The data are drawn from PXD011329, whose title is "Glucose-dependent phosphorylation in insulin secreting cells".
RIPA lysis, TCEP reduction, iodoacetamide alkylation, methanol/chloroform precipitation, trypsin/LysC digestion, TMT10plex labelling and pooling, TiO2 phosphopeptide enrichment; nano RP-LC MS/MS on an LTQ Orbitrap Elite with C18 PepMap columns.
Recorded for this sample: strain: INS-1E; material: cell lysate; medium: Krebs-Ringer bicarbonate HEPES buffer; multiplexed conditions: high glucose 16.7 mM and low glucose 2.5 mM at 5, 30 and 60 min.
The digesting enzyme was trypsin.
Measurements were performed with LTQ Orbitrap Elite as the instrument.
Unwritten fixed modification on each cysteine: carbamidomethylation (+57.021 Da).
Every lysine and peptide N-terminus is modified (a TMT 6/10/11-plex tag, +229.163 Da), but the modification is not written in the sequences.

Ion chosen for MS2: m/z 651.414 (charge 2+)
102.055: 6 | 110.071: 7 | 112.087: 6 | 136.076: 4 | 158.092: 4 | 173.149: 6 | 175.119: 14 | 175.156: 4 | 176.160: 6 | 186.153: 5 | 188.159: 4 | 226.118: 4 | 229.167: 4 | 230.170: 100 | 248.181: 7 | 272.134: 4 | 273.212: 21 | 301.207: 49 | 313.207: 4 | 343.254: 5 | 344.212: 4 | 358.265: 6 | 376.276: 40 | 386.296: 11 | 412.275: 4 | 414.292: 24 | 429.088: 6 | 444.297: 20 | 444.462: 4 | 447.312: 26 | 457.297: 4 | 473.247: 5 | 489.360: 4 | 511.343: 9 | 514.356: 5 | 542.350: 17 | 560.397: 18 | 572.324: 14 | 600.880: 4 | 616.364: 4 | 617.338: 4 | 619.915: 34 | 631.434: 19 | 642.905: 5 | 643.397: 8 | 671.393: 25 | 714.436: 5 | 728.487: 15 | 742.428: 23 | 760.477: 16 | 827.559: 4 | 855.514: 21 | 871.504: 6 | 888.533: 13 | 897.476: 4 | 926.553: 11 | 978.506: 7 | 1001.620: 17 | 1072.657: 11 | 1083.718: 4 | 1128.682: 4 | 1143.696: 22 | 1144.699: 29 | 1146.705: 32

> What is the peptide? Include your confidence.
AIQEALAK - 0.99

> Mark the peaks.
230.170 is tag ion | 301.207 is b1+ | 376.276 is y1+ | 447.312 is y2+ | 671.393 is b4+ | 414.292 is b2+ | 742.428 is b5+ | 855.514 is b6+ | 273.212 is a1+ | 631.434 is y4+ | 560.397 is y3+ | 542.350 is b3+ | 1001.620 is y7+ | 760.477 is y5+ | 888.533 is y6+ | 386.296 is a2+ | 926.553 is b7+ | 643.397 is a4+ | 102.055 is immonium E | 871.504 is y6-NH3+ | 358.265 is y1-H2O+ | 714.436 is a5+ | 642.905 is prec-NH3++ | 514.356 is a3+

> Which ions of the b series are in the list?
b1, b2, b3, b4, b5, b6 and b7.

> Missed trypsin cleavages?
Zero missed sites.